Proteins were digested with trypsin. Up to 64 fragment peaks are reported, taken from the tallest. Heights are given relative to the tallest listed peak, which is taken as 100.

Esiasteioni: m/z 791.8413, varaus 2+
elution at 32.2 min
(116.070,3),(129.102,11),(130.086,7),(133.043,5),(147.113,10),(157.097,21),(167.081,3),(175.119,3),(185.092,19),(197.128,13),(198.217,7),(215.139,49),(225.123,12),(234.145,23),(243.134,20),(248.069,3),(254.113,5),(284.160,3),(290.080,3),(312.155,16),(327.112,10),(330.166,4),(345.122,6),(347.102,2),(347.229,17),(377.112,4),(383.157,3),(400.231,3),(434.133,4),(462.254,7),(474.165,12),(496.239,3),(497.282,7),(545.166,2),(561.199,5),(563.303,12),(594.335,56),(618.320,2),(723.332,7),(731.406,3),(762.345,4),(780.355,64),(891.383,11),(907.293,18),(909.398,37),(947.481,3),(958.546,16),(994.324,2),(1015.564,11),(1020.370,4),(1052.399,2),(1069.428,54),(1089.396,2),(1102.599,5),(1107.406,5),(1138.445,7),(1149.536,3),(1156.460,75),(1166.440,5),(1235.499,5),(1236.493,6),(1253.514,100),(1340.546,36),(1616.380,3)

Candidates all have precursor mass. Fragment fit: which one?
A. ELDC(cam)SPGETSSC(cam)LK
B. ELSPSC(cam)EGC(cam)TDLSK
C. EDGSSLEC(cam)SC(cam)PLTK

B
b and y ions with a match: 3 for A, 15 for B and 2 for C.

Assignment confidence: 99%
Peak identities:
147.11,y1
234.15,y2
347.23,y3
462.25,y4
563.30,y5
723.33,y6
780.36,y7
909.40,y8
1069.43,y9
1156.46,y10
1253.51,y11
1340.55,y12
243.13,b2
330.17,b3
1020.37,b9
129.10,y1-18
130.09,y1-17
762.35,y7-18
891.38,y8-18
1052.40,y9-17
1138.45,y10-18
1235.50,y11-18
1236.49,y11-17
225.12,b2-18
312.16,b3-18
496.24,b5-18
215.14,a2
157.10,SP-28 internal
167.08,SP-18 internal
185.09,SP internal
248.07,SC(cam) internal
290.08,C(cam)E internal
327.11,PSC(cam)-18 internal
345.12,PSC(cam) internal
347.10,C(cam)EG internal
377.11,SC(cam)E internal
434.13,SC(cam)EG internal
474.17,PSC(cam)E internal
133.04,immonium C(cam)
Probably mixed in: GM(ox)MGSSGPAPVPPPAGR (2+), giving y1 175.12, y4 400.23, y5 497.28, y6 594.34, y10 958.55, y11 1015.56, y12 1102.60